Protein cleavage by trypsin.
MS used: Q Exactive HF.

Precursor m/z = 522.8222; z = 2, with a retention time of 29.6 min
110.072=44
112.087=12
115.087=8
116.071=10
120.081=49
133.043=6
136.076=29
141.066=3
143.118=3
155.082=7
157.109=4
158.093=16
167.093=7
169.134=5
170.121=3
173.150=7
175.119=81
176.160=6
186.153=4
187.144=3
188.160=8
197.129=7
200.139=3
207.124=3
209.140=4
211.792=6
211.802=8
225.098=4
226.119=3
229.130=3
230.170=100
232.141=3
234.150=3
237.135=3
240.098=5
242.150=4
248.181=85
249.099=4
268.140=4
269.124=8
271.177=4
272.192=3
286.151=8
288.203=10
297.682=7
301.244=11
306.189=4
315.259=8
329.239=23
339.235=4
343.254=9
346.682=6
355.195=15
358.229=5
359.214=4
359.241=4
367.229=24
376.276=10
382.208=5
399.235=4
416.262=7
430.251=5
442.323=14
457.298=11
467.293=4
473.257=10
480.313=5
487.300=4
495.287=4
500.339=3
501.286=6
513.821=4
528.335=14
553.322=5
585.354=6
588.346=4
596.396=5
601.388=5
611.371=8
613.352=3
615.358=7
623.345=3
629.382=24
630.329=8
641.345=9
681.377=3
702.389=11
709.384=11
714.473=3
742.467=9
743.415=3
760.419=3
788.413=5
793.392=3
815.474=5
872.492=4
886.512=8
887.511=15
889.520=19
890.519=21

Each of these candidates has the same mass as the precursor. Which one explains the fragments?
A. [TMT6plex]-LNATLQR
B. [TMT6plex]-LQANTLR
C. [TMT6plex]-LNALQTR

It is A, [TMT6plex]-LNATLQR.

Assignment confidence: 98%
Ion assignments: 112.09 R-NH3 immonium, 157.11 y1-H2O, 158.09 y1-NH3, 175.12 y1, 230.17 tag ion, 286.15 y2-NH3, 315.26 a1, 343.25 b1, 399.24 y3-NH3, 416.26 y3, 457.30 b2, 500.34 a3, 513.82 p-H2O++, 528.34 b3, 588.35 y5, 601.39 a4, 611.37 b4-H2O, 629.38 b4, 702.39 y6, 714.47 a5, 742.47 b5
Probably co-isolated: [TMT6plex]-NEPAFVQHVAAR, 3+, precursor 523.29. Ions: 473.26 b2, 553.32 y5, 641.35 b4, 681.38 y6, 788.41 b5